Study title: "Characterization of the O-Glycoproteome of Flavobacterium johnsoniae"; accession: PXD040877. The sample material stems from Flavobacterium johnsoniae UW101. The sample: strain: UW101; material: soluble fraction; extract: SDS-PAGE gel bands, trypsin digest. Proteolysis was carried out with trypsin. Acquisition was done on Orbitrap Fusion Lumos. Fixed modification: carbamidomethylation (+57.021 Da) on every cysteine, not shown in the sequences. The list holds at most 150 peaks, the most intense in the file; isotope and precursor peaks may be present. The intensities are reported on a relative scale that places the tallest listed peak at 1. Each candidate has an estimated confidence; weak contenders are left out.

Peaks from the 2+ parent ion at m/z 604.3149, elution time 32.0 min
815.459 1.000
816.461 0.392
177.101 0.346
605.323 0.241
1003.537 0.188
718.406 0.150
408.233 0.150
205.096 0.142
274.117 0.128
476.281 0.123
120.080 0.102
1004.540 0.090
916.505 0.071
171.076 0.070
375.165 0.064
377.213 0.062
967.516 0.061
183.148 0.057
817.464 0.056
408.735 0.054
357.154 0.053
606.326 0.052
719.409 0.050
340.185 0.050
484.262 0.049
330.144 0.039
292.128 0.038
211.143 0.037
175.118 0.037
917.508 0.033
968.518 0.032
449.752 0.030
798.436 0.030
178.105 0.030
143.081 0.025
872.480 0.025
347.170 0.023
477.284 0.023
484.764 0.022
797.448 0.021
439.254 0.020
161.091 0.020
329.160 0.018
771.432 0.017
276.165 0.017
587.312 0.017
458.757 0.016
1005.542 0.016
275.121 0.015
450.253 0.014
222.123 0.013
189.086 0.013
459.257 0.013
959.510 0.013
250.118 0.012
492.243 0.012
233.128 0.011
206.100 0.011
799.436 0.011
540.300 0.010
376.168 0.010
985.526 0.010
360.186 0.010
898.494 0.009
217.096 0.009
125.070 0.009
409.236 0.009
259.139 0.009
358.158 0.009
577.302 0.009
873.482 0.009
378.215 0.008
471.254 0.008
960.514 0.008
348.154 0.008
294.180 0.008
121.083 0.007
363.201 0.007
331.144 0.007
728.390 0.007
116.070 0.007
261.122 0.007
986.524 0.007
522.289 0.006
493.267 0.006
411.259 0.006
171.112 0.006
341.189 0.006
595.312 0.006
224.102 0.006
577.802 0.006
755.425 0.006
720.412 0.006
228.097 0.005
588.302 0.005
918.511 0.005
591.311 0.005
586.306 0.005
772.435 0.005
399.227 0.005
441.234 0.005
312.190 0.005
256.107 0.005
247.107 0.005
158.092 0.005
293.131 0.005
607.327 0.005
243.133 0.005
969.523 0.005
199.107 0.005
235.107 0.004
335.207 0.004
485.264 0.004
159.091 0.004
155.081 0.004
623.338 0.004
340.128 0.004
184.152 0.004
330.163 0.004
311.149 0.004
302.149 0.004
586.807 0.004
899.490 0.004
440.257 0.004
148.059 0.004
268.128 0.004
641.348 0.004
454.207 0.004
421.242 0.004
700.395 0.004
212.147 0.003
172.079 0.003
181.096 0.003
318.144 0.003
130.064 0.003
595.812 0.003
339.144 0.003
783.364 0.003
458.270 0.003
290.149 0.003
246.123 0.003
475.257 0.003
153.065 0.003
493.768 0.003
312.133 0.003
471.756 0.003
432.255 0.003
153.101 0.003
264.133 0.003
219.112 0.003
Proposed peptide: GFSTPLEVTTR
Probability: 99%
Theoretical neutral mass: 1206.6245 Da; Precursor error: -7.6 ppm; Bond coverage: 8 of 10; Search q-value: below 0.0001; Observed mass: 1206.615 Da; Order not shown by the fragments: G1-F2, L6-E7
Labelled peaks:
175.12 y1
276.17 y2
377.21 y3
476.28 y4
718.41 y6
815.46 y7
408.23 y7^2
916.51 y8
458.76 y8^2
1003.54 y9
205.10 b2
292.13 b3
158.09 y1-NH3
259.14 y2-NH3
360.19 y3-NH3
458.27 y4-H2O
587.31 y5-H2O
588.30 y5-NH3
700.40 y6-H2O
797.45 y7-H2O
798.44 y7-NH3
399.23 y7-H2O^2
898.49 y8-H2O
449.75 y8-H2O^2
985.53 y9-H2O
493.27 y9-H2O^2
274.12 b3-H2O
375.17 b4-H2O
177.10 a2
264.13 a3
595.31 parent-H2O^2
161.09 internal ST-CO
171.08 internal ST-H2O
171.11 internal TP-CO
181.10 internal TP-H2O
183.15 internal PL-CO
189.09 internal ST
199.11 internal TP
211.14 internal PL
217.10 internal FS-H2O
235.11 internal FS
243.13 internal LE
294.18 internal TPL-H2O
312.19 internal TPL
330.16 internal EVT
340.19 internal PLE
439.25 internal PLEV
441.23 internal TPLE
540.30 internal PLEVT
641.35 internal PLEVTT
120.08 Imm-F
121.08 Imm-F M+1
172.08 internal ST-H2O M+1
178.11 a2 M+1
184.15 internal PL-CO M+1
206.10 b2 M+1
212.15 internal PL M+1
275.12 b3-H2O M+1
293.13 b3 M+1
341.19 internal PLE M+1
376.17 b4-H2O M+1
378.22 y3 M+1
408.74 y7^2 M+1
409.24 y7^2 M+2
440.26 internal PLEV M+1
450.25 y8-H2O^2 M+1
459.26 y8^2 M+1
477.28 y4 M+1
493.77 y9-H2O^2 M+1
595.81 parent-H2O^2 M+1
719.41 y6 M+1
720.41 y6 M+2
799.44 y7-NH3 M+1
816.46 y7 M+1
817.46 y7 M+2
899.49 y8-H2O M+1
917.51 y8 M+1
918.51 y8 M+2
986.52 y9-H2O M+1
1004.54 y9 M+1
1005.54 y9 M+2